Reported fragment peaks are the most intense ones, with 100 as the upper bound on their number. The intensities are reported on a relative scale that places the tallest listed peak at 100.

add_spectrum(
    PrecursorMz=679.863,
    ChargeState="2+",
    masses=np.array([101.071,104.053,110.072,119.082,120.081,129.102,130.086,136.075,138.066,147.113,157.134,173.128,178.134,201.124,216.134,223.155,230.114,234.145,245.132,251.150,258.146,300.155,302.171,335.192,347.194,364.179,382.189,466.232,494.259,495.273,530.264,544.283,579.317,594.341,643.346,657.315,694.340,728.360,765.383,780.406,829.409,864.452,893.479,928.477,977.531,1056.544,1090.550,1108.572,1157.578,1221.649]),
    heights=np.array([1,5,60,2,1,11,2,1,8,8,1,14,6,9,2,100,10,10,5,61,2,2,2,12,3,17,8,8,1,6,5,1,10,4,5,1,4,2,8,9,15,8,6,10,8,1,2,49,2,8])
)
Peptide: HIMLVADLMTSK [99%]
Modified residues: none; Formula: C59H103N15O17S2; Calculated monoisotopic mass: 1357.7098 Da; Explained intensity: 81%; Bond coverage: 11 of 11; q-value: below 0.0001; Taxon: Nitrososphaera viennensis; Observed mass: 1357.711 Da
Fragment matches:
m/z 147.113: y1+
m/z 234.145: y2+
m/z 335.192: y3+
m/z 466.232: y4+
m/z 579.317: y5+
m/z 694.340: y6+
m/z 765.383: y7+
m/z 864.452: y8+
m/z 977.531: y9+
m/z 1108.572: y10+
m/z 1221.649: y11+
m/z 251.150: b2+
m/z 382.189: b3+
m/z 495.273: b4+
m/z 594.341: b5+
m/z 780.406: b7+
m/z 893.479: b8+
m/z 129.102: y1-H2O+
m/z 130.086: y1-NH3+
m/z 216.134: y2-H2O+
m/z 1090.550: y10-H2O+
m/z 364.179: b3-H2O+
m/z 223.155: a2+
m/z 245.132: internal IM
m/z 300.155: internal ADL
m/z 104.053: Imm-M
m/z 110.072: Imm-H

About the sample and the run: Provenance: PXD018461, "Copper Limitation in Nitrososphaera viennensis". The sample was sourced from Nitrososphaera viennensis EN76. Conditions of this sample: strain: EN76; material: cells; treatment: copper limitation (TETA chelator); time: 13 days; extract: TRIzol protein extract. Digestion enzyme: trypsin. The data come from Q Exactive Plus. Note that fragments of known charge are reported as if singly charged.